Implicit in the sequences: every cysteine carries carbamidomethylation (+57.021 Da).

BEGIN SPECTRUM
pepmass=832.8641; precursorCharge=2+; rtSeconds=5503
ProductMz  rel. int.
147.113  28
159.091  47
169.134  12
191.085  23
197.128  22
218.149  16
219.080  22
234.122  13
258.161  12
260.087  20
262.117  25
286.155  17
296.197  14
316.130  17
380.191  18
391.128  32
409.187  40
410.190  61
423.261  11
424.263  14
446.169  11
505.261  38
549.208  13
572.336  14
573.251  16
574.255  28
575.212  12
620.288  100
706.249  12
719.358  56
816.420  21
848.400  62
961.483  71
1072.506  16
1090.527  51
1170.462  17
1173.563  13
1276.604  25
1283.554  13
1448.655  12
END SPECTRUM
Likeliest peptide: MSGDW(+15.99)ELEVN(-17.03)GTEAK (35%)
Ions assigned:
m/z 147.113: y1
m/z 218.149: y2
m/z 505.261: y5
m/z 1072.506: y10
m/z 219.080: b2
m/z 391.128: b4
m/z 191.085: a2
m/z 260.087: int(SGD)
m/z 159.091: imm W

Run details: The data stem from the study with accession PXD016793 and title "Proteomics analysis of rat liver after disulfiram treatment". Source organism: Rattus norvegicus. For digestion, trypsin was used. Note that the data were acquired on Q Exactive with HCD fragmentation.